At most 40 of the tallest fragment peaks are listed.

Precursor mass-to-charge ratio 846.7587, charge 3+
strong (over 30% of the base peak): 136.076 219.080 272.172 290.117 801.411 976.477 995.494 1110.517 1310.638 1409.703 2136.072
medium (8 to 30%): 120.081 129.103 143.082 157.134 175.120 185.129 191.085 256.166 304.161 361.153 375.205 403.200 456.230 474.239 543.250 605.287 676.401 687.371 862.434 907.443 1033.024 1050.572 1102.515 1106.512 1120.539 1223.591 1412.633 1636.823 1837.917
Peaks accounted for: y1 +R = 175.12; y2 +E = 304.16; y5 +TAE = 605.29; y7 +PV = 801.41; y9 +GH = 995.49; y10 +D = 1110.52; y11 +I = 1223.59; y12 +S = 1310.64; y13 +V = 1409.70; y15 +NL = 1636.82; y16^2+ +S = 862.43; y17 +N = 1837.92; y18^2+ +N = 976.48; y19^2+ +I = 1033.02; y20 +A = 2136.07; b2 +SM = 219.08; b3 +A = 290.12; b4 +I = 403.20; b5 +A = 474.24; b5-H2O = 456.23; a2 = 191.09; a4 = 375.21; internal-AI-CO = 157.13; internal-AI = 185.13; internal-AIA = 256.17
Call: SMAIAINNSNLVSIDGHPVTAEER [almost certain, 99%]
Elemental formula: C106H176N32O38S
Calculated monoisotopic mass: 2537.2544 Da
Error: -0.1 ppm
Explained intensity: 71%
Bond coverage: 17 of 23
Source protein: Uncharacterized protein (Tb11.01.8770, Q380Y7)
Neutral mass: 2537.254 Da

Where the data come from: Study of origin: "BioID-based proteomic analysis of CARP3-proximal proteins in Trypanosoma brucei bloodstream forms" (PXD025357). Species sampled: Trypanosoma brucei. Recorded for this sample: material: cells; time: bloodstream form. Protein cleavage by trypsin. Acquisition was done on Q Exactive. Where isotope peaks gave a fragment's charge, it was converted to its singly charged m/z.